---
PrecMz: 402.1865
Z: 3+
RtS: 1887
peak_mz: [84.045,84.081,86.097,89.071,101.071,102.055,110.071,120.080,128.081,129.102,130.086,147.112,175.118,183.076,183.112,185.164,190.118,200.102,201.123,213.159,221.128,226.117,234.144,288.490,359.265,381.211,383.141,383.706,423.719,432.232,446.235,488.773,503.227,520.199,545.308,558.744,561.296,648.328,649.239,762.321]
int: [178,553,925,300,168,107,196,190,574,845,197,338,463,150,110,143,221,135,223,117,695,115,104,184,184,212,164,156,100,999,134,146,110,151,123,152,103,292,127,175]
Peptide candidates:
  AQDKLEHC[+45.9877]SK (99%)
Elemental formula: C48H81N15O17S2; Explained intensity: 45%; Cleavages seen: 7 of 9; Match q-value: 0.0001; Protein match: Protein SLA2 (SLA2, P33338); Protein positions: 882-891; Species: Saccharomyces cerevisiae
Peak assignments:
86.097: immonium L/I
129.102: y1-H2O
84.081: immonium K-NH3
147.112: y1
130.086: y1-NH3
110.071: immonium H
84.045: immonium E-H2O
762.321: y6
101.071: immonium Q
383.141: y3
558.744: y9-NH3 2+
520.199: y4
183.076: b2-NH3
200.102: b2
649.239: y5
503.227: y8 2+
102.055: immonium E
234.144: y2

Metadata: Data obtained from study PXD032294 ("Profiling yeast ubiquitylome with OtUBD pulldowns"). Species of origin: Saccharomyces cerevisiae. Proteins were digested with trypsin. Data were collected on Q Exactive.